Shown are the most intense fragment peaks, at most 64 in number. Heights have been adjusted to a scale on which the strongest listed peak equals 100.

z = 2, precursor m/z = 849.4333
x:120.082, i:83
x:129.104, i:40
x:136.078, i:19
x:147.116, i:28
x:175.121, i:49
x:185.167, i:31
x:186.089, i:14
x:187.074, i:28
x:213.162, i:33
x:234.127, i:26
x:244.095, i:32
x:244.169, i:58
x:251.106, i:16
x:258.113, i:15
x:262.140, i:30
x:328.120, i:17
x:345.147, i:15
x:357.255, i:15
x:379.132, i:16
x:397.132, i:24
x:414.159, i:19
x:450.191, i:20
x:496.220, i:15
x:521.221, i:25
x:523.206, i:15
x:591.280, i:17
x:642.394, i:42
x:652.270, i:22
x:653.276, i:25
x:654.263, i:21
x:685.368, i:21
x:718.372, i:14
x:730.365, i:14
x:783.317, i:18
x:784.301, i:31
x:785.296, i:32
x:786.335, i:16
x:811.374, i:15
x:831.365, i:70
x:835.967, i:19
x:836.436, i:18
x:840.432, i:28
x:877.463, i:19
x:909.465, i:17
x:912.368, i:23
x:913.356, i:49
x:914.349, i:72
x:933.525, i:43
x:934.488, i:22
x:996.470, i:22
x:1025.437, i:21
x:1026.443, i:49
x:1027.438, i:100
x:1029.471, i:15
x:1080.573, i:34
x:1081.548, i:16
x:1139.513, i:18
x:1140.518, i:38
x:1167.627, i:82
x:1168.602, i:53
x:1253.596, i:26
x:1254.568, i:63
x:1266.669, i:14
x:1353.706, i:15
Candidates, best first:
  QDTSVSFGYQLDLPK 0.99
Modifications: none
Error: +12.5 ppm
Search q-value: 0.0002
Taxon: Homo sapiens
Precursor neutral mass: 1696.852 Da
Marked peaks:
- 147.12: y1
- 244.17: y2
- 357.26: y3
- 933.53: y8
- 1080.57: y9
- 1167.63: y10
- 1266.67: y11
- 1353.71: y12
- 244.10: b2
- 345.15: b3
- 129.10: y1-H2O
- 328.12: b3-NH3
- 414.16: b4-H2O
- 840.43: prec-H2O(2+)
- 120.08: immonium F
- 136.08: immonium Y

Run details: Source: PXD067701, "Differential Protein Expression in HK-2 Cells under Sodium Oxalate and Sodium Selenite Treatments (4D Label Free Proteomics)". Biological source: Homo sapiens. Experimental condition: strain: HK-2; material: cells. Digestion of the proteins employed trypsin. Instrument = Q Exactive; fragmentation = HCD.